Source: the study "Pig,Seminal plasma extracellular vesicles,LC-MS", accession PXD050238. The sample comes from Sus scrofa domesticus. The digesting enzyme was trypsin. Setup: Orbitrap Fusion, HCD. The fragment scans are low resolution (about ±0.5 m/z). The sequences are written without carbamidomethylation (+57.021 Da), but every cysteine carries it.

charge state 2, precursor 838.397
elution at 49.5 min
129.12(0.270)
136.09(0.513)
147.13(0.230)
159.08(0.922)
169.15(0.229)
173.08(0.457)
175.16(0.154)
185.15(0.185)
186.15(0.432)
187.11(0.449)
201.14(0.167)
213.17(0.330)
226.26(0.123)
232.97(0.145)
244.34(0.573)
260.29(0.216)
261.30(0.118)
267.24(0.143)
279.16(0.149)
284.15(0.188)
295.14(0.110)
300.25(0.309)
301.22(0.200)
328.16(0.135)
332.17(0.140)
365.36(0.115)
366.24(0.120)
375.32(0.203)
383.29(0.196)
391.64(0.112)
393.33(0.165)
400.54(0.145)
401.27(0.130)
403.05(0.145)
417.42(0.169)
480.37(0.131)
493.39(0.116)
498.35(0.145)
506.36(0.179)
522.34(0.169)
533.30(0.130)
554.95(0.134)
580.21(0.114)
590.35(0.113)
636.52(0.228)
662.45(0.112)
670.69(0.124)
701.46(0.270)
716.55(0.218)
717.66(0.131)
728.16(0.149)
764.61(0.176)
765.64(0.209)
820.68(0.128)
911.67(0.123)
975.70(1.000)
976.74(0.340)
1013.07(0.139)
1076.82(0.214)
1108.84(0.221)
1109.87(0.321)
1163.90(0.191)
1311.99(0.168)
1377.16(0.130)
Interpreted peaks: y1 at 147.13, y2 at 260.29, y3 at 375.32, y4 at 522.34, y5 at 636.52, y6 at 765.64, y8 at 975.70, y9 at 1076.82, y10 at 1163.90, b2 at 186.15, b7 at 701.46, b9 at 911.67, b2-NH3 at 169.15, b3-NH3 at 284.15, y8 isotope at 976.74
Leading candidate: GQDPDSTPLENFN(deam)IK
Confidence in the match: 0.95
Competing matches: -
PTMs: deamidation on N13 | Chemical formula: C72H110N18O28 | Calculated monoisotopic mass: 1674.7737 Da | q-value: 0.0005 | Species: Sus scrofa | Stretches of unproven order: G1-Q2, D3-D5, P8-L9